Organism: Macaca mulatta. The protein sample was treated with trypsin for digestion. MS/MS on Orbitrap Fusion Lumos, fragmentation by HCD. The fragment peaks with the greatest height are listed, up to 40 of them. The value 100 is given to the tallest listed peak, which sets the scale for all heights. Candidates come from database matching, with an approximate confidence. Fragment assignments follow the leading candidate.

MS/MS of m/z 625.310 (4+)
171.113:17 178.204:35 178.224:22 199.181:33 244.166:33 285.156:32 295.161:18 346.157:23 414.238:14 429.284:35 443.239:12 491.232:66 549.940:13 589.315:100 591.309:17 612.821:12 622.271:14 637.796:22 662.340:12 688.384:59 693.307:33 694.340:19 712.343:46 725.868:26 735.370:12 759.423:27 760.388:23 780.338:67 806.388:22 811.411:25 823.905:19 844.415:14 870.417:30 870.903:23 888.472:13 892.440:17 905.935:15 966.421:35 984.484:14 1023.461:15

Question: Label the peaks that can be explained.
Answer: 244.166 y2+, 429.284 y4+, 589.315 y5+, 295.161 y5++, 688.384 y6+, 759.423 y7+, 888.472 y8+, 637.796 y11++, 694.340 y12++, 844.415 y15++, 712.343 b6+, 811.411 b7+, 612.821 b11++, 725.868 b13++, 870.417 b15++, 905.935 b16++, 346.157 internal C[Carbamidomethyl]GK, 414.238 internal GDKL

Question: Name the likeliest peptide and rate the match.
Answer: [Gln->pyro-Glu]-QWTNKAVGDKLPEC[Carbamidomethyl]EAVC[Carbamidomethyl]GKPK
ID confidence: secure, 99%
Other candidates: none
Another precursor seems to contribute: LGNWSAMPSC[Carbamidomethyl]K/2 at m/z 625.79, with 171.113 b2+, 285.156 b3+, 491.232 y4+, 622.271 y5+, 693.307 y6+, 780.338 y7+, 966.421 y8+